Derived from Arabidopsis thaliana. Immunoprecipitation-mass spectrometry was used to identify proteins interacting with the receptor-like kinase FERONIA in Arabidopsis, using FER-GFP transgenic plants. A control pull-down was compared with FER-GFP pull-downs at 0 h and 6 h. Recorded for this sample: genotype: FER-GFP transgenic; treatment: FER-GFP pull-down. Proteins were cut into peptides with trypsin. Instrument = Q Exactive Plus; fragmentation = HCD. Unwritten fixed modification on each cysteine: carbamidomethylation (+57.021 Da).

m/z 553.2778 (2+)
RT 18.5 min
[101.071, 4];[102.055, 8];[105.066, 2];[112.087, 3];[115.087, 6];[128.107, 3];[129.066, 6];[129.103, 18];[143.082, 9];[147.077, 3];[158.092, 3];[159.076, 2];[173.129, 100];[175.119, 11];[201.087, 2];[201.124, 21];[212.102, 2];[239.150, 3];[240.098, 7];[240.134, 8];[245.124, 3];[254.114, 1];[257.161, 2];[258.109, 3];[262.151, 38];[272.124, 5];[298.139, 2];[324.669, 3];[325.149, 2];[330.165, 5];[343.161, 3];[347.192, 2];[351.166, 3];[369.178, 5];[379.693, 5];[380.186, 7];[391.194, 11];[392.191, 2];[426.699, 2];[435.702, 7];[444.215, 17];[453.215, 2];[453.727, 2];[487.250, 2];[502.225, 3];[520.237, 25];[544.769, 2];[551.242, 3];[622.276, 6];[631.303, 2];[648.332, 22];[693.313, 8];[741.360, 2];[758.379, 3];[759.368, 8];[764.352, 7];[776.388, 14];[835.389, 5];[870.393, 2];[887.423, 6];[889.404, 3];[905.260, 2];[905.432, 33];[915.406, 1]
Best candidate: SIEQKEESR (99%)
Mass error: -0.1 ppm | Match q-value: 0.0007 | Precursor neutral mass: 1104.541 Da
Annotation: y1 at 175.119 | y2 at 262.151 | y3 at 391.194 | y4 at 520.237 | y5 at 648.332 | y5(2+) at 324.669 | y6 at 776.388 | y7 at 905.432 | y7(2+) at 453.215 | b2 at 201.124 | b3 at 330.165 | y1-NH3 at 158.092 | y2-NH3 at 245.124 | y4-H2O at 502.225 | y5-NH3 at 631.303 | y6-H2O at 758.379 | y6-NH3 at 759.368 | y6-H2O(2+) at 379.693 | y6-NH3(2+) at 380.186 | y7-H2O at 887.423 | y7-H2O(2+) at 444.215 | a2 at 173.129 | prec-NH3(2+) at 544.769 | internal-EQ-H2O at 240.098 | internal-QK at 257.161 | internal-EQ at 258.109 | Imm-Q at 101.071 | Imm-E at 102.055 | Imm-R-NH3 at 112.087